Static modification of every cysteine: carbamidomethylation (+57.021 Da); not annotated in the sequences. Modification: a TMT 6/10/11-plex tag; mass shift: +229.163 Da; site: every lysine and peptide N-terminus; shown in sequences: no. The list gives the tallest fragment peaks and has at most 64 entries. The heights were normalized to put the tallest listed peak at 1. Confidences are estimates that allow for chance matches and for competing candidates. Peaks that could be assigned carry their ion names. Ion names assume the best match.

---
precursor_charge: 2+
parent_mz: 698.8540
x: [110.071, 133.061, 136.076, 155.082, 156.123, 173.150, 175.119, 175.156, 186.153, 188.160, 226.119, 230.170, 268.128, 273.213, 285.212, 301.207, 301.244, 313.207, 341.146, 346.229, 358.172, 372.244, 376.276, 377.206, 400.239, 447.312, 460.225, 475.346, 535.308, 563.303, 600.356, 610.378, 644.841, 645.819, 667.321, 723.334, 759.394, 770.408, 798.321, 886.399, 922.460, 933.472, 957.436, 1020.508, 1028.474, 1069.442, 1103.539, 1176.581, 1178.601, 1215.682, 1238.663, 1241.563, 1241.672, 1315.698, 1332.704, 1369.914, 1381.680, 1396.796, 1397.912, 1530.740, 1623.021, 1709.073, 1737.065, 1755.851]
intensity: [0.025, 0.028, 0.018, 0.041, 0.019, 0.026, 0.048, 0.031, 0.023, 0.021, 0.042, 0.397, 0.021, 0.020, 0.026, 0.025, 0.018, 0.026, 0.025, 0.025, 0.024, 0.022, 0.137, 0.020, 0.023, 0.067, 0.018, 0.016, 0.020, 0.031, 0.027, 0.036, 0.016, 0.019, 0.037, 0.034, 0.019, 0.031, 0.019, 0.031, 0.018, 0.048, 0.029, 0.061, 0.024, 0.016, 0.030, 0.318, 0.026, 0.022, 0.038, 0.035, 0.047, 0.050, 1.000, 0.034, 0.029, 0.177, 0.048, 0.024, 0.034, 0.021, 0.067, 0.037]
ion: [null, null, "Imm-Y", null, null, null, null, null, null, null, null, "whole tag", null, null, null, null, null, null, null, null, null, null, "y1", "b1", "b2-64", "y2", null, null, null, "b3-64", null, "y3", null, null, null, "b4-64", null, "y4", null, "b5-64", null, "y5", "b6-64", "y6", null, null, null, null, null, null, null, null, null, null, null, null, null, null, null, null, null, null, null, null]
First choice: M(ox)SYCYAK
Posterior probability: 90%
Modifications: oxidation on M1
Molecular formula: C56[13C]8H99N11[15N]2O17S2
Calculated monoisotopic mass: 1395.6932 Da
Stretches of unproven order: none

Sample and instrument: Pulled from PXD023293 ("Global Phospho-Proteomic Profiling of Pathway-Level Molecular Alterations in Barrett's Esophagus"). The biological material was derived from Homo sapiens. The sample: material: esophageal biopsy; multiplexed: Barrett's esophagus, paired adjacent normal and non-Barrett's control biopsies. Protease for the digest: trypsin. The instrument in this experiment was Q Exactive HF-X. Peaks come from MaxQuant's processed lists, in which most multiply charged fragments are given as 1+.